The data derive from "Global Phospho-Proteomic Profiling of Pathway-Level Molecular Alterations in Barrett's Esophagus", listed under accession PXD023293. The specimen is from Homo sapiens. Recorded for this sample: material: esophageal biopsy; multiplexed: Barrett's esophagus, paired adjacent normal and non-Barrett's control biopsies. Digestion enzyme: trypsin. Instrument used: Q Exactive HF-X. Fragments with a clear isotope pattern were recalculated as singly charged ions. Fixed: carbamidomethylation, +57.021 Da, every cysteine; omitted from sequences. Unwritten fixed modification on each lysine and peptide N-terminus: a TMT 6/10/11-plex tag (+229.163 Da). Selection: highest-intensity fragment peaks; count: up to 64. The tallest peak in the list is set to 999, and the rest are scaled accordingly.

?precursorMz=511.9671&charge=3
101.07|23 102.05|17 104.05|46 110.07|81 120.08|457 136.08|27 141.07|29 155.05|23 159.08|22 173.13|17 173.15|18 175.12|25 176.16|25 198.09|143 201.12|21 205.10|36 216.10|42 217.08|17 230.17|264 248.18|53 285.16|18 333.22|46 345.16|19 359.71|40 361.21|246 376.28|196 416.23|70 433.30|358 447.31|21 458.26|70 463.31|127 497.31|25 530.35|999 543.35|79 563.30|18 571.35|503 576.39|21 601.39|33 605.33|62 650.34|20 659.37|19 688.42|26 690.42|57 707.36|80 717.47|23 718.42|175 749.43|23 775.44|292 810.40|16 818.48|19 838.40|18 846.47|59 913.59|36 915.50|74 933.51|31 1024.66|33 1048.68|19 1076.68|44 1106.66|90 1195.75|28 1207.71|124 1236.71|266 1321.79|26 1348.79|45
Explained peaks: immonium M = 104.05; immonium F = 120.08; int. AS-18 = 141.07; int. AS = 159.08; int. GAS-18 = 198.09; int. FG = 205.10; int. GAS = 216.10; whole tag = 230.17; a1 = 333.22; b1 = 361.21; y1 = 376.28; y2 = 433.30; b2 = 458.26; y3 = 530.35; a3 = 543.35; b3 = 571.35; y4 = 601.39; y5 = 688.42; a4 = 690.42; b4 = 718.42; b5 = 775.44; a6 = 818.48; b6 = 846.47; b7-18 = 915.50; b7 = 933.51
Leading candidate: MPLFGASAPGK (0.99)
Elemental formula: C65[13C]8H118N14[15N]2O17S; Calculated mass: 1532.8791 Da; Explained intensity: 72%; Backbone bonds with an ion: 10 of 10; Source protein: Protein AHNAK2 (AHNAK2, Q8IVF2); Protein's organism: Homo sapiens; Stretches of unproven order: none